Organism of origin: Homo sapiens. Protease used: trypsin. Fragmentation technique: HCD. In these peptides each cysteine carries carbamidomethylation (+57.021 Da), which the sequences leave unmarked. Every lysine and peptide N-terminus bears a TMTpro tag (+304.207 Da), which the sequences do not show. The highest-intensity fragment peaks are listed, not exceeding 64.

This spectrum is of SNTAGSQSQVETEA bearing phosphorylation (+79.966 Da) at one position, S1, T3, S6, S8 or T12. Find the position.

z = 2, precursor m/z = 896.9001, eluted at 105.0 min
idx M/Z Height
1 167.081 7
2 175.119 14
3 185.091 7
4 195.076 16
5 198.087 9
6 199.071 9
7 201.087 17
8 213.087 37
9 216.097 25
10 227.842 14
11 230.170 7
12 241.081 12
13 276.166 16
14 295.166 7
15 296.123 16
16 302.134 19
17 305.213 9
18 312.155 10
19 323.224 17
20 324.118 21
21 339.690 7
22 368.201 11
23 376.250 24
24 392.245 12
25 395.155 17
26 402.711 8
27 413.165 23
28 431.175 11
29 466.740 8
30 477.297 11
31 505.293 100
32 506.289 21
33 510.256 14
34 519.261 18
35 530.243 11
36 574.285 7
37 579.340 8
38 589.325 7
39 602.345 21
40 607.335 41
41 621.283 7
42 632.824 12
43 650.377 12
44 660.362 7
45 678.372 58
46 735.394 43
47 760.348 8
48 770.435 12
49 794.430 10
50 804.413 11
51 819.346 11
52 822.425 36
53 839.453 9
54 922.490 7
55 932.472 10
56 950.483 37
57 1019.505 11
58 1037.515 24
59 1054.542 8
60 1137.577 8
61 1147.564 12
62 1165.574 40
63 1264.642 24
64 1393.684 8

Modified at T12: SNTAGSQSQVET[Phospho]EA. The assignment to T12 agrees with b8+ at 1037.515, b9+ at 1165.574 and b10+ at 1264.642, while the assignment to S8 does not. On the basis of b6+ at 822.425, b7+ at 950.483 and b9+ at 1165.574, the site that fits is T12, not S6. Fits T12, not T3: b3+ at 607.335, b4+ at 678.372 and b5+ at 735.394.

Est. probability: 99%
Explained peaks: 198.087 is int NT-H2O, 201.087 is y2-H2O+, 216.097 is int NT, 302.134 is y3-H3PO4+, 305.213 is cleaved tag, 392.245 is b1+, 431.175 is y4-H3PO4+, 506.289 is b2+, 530.243 is y5-H3PO4+, 579.340 is a3+, 589.325 is b3-H2O+, 607.335 is b3+, 650.377 is a4+, 660.362 is b4-H2O+, 678.372 is b4+, 735.394 is b5+, 794.430 is a6+, 804.413 is b6-H2O+, 822.425 is b6+, 922.490 is a7+, 932.472 is b7-H2O+, 950.483 is b7+, 1019.505 is b8-H2O+, 1037.515 is b8+, 1137.577 is a9+, 1147.564 is b9-H2O+, 1165.574 is b9+, 1264.642 is b10+, 1393.684 is b11+